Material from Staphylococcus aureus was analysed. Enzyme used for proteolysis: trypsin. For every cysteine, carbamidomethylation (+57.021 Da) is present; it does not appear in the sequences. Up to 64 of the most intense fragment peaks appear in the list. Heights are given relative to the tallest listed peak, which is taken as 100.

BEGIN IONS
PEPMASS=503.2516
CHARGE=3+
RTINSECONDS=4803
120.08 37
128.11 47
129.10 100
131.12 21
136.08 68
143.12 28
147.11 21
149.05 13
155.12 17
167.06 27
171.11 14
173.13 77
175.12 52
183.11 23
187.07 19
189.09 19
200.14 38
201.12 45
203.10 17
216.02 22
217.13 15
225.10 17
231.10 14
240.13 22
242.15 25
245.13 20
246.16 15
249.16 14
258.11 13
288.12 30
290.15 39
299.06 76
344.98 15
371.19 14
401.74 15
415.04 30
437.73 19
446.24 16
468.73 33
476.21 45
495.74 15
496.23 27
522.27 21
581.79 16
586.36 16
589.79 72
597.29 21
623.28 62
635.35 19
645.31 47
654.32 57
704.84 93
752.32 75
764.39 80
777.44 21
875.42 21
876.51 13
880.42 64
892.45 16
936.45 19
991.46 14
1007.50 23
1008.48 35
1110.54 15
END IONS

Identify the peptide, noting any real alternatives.
VTEGLQKEFGEDR
Estimated confidence: almost certain, 99%
Other candidates: none close

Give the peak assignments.
immonium F 120.08, int GL-CO 143.12, int GL 171.11, a2 173.13, y1 175.12, b2-H2O 183.11, int EG 187.07, b2 201.12, int TE-CO 203.10, int TE 231.10, int TEG 288.12, y2 290.15, y4 476.21, y8-H2O++ 495.74, y8-NH3++ 496.23, y10++ 589.79, y5 623.28, y11-H2O++ 645.31, y11++ 654.32, y12++ 704.84, y6 752.32, y7 880.42, y8-NH3 991.46, y8 1008.48
Likely interfering peptide: IQEIFEAR/2 at m/z 503.27, with b2 242.15, y2 246.16, b3 371.19, y4 522.27, y5 635.35, y6 764.39, y7 892.45